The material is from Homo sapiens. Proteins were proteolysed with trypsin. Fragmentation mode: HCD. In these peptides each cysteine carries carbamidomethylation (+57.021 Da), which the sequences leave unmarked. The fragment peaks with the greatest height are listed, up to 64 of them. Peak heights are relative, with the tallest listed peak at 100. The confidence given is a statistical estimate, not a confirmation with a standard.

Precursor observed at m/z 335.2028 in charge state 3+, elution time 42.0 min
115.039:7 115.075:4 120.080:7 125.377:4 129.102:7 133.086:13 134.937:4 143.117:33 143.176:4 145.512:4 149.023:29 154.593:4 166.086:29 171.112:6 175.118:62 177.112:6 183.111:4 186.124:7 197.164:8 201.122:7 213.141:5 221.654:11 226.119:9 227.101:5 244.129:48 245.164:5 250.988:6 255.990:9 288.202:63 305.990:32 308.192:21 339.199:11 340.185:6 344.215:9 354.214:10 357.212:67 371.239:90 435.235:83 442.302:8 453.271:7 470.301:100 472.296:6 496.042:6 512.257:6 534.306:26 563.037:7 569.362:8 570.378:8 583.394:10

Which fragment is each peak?
b4 (470.30), y3-CH4SO (371.24), y3 (435.24), b3 (357.21), y2 (288.20), y1 (175.12), b2 (244.13), y4 (534.31), b3-H2O (339.20), y5-CH4SO (583.39), b2-H2O (226.12), a4 (442.30), b5 (569.36), b4-NH3 (453.27), b3-NH3 (340.19), b2-NH3 (227.10)

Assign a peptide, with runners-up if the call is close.
KDLIVM[Oxidation]LR (confidence 99%)

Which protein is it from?
POTE ankyrin domain family member B2 (POTEB2, H3BUK9), residues 118 to 125; it is shared, with other genes numbering 8.

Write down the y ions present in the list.
y1, y2, y3 and y4.